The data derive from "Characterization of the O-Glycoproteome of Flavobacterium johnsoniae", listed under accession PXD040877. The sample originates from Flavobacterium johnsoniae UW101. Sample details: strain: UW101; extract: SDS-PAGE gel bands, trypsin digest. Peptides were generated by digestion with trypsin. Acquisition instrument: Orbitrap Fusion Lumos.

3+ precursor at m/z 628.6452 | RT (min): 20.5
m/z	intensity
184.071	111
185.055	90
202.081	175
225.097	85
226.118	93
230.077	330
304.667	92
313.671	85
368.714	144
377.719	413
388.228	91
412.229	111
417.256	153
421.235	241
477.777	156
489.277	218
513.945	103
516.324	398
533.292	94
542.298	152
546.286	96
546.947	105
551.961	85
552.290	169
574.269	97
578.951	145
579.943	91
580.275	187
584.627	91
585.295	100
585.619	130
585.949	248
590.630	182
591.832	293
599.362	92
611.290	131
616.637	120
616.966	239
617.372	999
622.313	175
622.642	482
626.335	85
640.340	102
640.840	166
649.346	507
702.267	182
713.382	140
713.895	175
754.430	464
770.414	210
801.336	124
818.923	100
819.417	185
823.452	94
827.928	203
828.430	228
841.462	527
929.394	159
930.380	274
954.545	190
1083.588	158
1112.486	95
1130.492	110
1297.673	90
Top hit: NDN[+0.9840]NKDVELSHTVNRK (0.90); NDNN[+0.9840]KDVELSHTVNRK (0.05)
Localization is not certain.
Elemental formula: C76H126N26O30 | Theoretical neutral mass: 1882.9133 Da | Precursor error: +0.2 ppm | Matched intensity: 71% | Bonds covered: 12 of 15 | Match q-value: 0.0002 | Taxon: Flavobacterium johnsoniae
Peaks accounted for (top candidate): 202.081 (a2), 225.097 (internal SH), 230.077 (b2), 368.714 (y6-H2O 2+), 377.719 (y6 2+), 412.229 (y7-H2O 2+), 417.256 (y3), 421.235 (y7 2+), 477.777 (y8 2+), 513.945 (y13 3+), 516.324 (y4), 533.292 (y9-H2O 2+), 542.298 (y9 2+), 552.290 (y14 3+), 590.630 (y15 3+), 591.832 (y10 2+), 599.362 (y5-H2O), 617.372 (y5), 622.642 (p-H2O 3+), 640.340 (y11-H2O 2+), 649.346 (y11 2+), 702.267 (b6), 754.430 (y6), 770.414 (y13 2+), 801.336 (b7), 818.923 (y14-H2O 2+), 819.417 (y14-NH3 2+), 823.452 (y7-H2O), 827.928 (y14 2+), 828.430 (y14 2+ isotope), 841.462 (y7), 930.380 (b8), 954.545 (y8), 1083.588 (y9), 1112.486 (b10-H2O), 1130.492 (b10), 1297.673 (y11)